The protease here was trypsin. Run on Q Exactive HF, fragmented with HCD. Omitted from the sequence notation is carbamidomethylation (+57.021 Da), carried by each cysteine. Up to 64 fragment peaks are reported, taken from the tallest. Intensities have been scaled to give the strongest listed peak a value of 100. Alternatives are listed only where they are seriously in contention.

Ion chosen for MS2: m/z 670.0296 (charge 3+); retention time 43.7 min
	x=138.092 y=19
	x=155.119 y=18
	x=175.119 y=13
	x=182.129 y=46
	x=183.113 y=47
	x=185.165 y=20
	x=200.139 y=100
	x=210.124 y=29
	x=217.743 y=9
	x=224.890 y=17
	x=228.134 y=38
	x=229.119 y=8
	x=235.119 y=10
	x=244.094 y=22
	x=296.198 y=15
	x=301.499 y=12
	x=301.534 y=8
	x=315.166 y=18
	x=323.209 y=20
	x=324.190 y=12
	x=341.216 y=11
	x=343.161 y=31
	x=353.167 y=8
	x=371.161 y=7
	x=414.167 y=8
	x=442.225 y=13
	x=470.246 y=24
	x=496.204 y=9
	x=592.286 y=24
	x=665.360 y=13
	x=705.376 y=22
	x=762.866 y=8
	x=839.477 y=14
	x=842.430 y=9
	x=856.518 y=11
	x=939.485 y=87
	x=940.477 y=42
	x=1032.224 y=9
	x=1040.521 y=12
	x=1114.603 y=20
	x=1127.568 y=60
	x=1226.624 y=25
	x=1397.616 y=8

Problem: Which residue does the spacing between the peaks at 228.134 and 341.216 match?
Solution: Observed difference: 113.082. Matching residue: leucine or isoleucine (L/I). Residue mass: 113.084.

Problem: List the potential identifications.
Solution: QVIVGGEVVSTPHLSQAMR
Reliability: 99%

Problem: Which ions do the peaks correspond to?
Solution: 175.119 y1 | 200.139 a2 | 210.124 b2-H2O | 228.134 b2 | 229.119 internal EV | 235.119 internal PH | 244.094 internal GGE | 323.209 b3-H2O | 324.190 b3-NH3 | 341.216 b3 | 343.161 internal VGGE | 470.246 y8²⁺ | 592.286 y5 | 665.360 b7-H2O | 705.376 y6 | 842.430 y7 | 939.485 y8 | 1040.521 y9 | 1127.568 y10 | 1226.624 y11